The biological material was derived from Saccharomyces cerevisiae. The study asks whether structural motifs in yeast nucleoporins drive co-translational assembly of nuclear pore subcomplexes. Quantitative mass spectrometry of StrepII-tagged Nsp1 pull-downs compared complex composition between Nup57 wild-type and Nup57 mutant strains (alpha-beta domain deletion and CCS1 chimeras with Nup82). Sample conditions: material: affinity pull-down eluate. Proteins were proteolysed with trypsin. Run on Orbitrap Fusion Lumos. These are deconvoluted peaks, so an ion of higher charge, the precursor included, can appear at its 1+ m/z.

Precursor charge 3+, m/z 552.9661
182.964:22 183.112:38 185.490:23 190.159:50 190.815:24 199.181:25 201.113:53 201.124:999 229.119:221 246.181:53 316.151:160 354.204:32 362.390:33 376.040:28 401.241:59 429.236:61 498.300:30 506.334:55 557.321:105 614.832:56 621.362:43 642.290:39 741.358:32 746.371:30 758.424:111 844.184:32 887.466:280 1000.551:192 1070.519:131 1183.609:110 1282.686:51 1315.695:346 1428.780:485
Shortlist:
- DILSDLIEHDFLVK	confident, 99%
Elemental formula: C76H121N17O24; Theoretical neutral mass: 1655.8770 Da; Protein match: ARF guanine-nucleotide exchange factor 1 (GEA1, P47102)
Annotated peaks:
ion	m/z
y2	246.181
y4	506.334
y5	621.362
y6	758.424
y7	887.466
y8	1000.551
y9 2+	557.321
y10 2+	614.832
y11	1315.695
y12	1428.780
b2	229.119
b4	429.236
a2	201.124
a4	401.241
internal-LSD	316.151